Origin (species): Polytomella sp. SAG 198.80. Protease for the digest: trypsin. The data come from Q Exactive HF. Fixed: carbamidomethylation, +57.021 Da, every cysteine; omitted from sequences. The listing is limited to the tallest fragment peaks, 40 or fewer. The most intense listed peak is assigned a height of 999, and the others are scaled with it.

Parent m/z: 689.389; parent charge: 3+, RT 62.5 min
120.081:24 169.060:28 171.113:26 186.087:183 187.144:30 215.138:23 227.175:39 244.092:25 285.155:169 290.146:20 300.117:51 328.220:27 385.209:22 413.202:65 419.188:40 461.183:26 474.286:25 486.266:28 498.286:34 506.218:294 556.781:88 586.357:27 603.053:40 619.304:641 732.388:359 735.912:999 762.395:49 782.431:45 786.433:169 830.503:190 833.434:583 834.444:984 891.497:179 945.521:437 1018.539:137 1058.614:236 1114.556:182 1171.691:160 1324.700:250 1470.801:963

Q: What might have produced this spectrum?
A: GQVLPTPSDLIDTVRDIVK
Probability: 99%

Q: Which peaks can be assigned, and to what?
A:
169.060: b2-NH3
186.087: b2
227.175: internal LI
285.155: b3
300.117: internal PSD
413.202: internal PSDL
474.286: y4
586.357: y10 2+
735.912: y13 2+
762.395: b8-H2O
786.433: y14 2+
830.503: y7
891.497: y16 2+
945.521: y8
1058.614: y9
1171.691: y10
1470.801: y13

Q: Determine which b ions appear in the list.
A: b2 and b3.

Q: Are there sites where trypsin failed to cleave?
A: Total missed: 1 (after R15).

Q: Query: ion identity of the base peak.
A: m/z 735.912 is due to y13 2+, that is, the last 13 residues (PSDLIDTVRDIVK), charge 2+.

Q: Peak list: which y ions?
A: y4, y7, y8, y9, y10, y13, y14 and y16.